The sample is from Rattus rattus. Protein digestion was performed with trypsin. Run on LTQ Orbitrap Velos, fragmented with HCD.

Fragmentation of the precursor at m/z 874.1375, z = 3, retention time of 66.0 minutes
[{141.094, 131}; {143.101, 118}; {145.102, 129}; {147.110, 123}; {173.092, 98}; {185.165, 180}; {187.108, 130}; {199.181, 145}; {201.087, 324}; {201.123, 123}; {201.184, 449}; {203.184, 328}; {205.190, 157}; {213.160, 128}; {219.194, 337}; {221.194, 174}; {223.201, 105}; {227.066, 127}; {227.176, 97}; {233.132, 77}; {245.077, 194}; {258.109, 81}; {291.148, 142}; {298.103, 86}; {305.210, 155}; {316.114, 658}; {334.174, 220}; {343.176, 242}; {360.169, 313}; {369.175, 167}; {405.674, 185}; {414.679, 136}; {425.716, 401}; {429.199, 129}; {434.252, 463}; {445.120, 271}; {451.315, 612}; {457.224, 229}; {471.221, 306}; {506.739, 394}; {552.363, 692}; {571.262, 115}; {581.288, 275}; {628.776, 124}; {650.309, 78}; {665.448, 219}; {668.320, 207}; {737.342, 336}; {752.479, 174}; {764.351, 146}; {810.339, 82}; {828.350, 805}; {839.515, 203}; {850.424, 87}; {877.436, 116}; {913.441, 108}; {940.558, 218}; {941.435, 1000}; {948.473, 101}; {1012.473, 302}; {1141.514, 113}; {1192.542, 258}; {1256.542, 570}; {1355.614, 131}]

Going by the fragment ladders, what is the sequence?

Precursor (3+) at m/z 874.1375: neutral mass 2619.391 Da.

Reading the y ions from the C-terminus, with water plus a proton (19.018) as the start:
y1 451.315: +432.297 = K(+304.21)
y2 552.363: +101.048 = T
y3 665.448: +113.085 = L/I
y4 752.479: +87.031 = S
y5 839.515: +87.036 = S
y6 940.558: +101.043 = T
Last y -> MH+ (whole peptide): 1679.84 = an unread stretch

b ions in order from the N-terminus, measured from a proton (1.007):
b1 434.252: +433.245 = E with the terminal +304.21
b2 581.288: +147.036 = M(+15.99)
b3 668.320: +87.032 = S
b4 828.350: +160.030 = C(+57.02)
b5 941.435: +113.085 = L/I
b6 1012.473: +71.038 = A
b7 1141.514: +129.041 = E
b8 1256.542: +115.028 = D
b9 1355.614: +99.072 = V

Across the two ladders, b 1355.614 to the complement of y 940.558: 325.23 = an unread stretch

Result: (itraq8)-EM(ox)SC(cam)LAEDV[gap 325.23]TSSLTK(itraq8), incomplete where a mass is shown. Read L as L or I.

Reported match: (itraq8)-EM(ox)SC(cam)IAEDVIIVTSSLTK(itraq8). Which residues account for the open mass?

IIV accounts for the 325.23 gap (calc. 325.237).
Whole peptide: calculated 2619.396 Da, measured 2619.391.

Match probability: 99%
Labelled peaks: 451.315 is y1, 552.363 is y2, 665.448 is y3, 752.479 is y4, 839.515 is y5, 940.558 is y6, 434.252 is b1, 581.288 is b2, 668.320 is b3, 828.350 is b4, 941.435 is b5, 1012.473 is b6, 1141.514 is b7, 1256.542 is b8, 1355.614 is b9, 650.309 is b3-18, 764.351 is b4-64, 810.339 is b4-18, 877.436 is b5-64, 948.473 is b6-64, 1192.542 is b8-64, 913.441 is a5, 173.092 is int AE-28, 185.165 is int VI-28, 199.181 is int II-28, 201.087 is int AE, 201.123 is int VT, 213.160 is int VI, 227.066 is int ED-18, 227.176 is int II, 245.077 is int ED, 298.103 is int AED-18, 316.114 is int AED, 429.199 is int IAED, 457.224 is int EDVI, 305.210 is intact tag